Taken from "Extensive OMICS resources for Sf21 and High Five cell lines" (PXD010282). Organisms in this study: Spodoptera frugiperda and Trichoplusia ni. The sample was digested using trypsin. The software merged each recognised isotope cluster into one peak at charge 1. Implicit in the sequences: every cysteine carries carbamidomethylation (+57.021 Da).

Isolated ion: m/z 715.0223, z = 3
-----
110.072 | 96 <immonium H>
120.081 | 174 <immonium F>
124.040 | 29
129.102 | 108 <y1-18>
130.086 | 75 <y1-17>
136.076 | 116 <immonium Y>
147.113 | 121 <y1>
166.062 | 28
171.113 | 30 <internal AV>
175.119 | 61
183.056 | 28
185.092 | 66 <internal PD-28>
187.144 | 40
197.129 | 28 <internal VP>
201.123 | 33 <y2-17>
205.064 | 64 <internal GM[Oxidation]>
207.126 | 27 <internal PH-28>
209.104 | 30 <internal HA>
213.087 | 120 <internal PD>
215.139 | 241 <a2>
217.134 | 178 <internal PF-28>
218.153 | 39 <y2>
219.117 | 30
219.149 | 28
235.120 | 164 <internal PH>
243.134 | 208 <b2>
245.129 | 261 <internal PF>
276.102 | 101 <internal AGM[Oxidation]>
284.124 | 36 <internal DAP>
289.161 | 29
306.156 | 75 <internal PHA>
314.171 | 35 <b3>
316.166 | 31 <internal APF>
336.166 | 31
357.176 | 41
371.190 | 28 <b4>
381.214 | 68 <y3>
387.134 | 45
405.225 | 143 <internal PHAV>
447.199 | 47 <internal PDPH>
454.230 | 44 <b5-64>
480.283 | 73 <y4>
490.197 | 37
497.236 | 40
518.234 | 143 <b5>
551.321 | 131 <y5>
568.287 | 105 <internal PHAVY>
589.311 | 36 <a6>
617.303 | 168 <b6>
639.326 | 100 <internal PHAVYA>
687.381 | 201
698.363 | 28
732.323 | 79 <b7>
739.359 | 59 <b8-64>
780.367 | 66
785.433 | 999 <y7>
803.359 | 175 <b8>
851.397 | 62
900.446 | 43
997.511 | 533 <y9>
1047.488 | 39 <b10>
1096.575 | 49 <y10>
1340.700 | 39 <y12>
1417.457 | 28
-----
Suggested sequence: LEAGM[Oxidation]VDAPFVPDPHAVYAK (near certain, 99%)
PTMs: oxidation on M5
Formula: C98H147N23O29S
Bond coverage: 15 of 19
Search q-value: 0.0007
Neutral mass: 2142.045 Da